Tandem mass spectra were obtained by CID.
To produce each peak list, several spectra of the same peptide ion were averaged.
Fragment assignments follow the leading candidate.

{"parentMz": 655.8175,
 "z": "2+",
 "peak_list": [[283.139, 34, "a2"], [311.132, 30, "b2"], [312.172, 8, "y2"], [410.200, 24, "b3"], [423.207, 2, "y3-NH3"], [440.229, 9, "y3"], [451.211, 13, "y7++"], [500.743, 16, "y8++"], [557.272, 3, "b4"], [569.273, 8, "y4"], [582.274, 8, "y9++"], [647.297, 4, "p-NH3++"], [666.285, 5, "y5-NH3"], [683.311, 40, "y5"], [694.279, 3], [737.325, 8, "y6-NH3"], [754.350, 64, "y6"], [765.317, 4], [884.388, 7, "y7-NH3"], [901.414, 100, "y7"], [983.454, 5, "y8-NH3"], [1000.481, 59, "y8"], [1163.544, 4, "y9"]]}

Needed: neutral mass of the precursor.
Multiplying (m/z − 1.00728) by 2 gives a neutral mass of 1309.620 Da.

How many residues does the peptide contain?
Peptide length = 10 residues.

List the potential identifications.
FYVFANEQHR (99%)

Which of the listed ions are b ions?
b2, b3 and b4.

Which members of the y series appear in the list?
y2, y3, y4, y5, y6, y7, y8 and y9.

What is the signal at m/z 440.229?
The ion observed at m/z 440.229 is y3. It represents the last 3 residues (QHR), charge 1+.

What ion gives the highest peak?
m/z 901.414, ion y7, the last 7 residues (FANEQHR), charge 1+.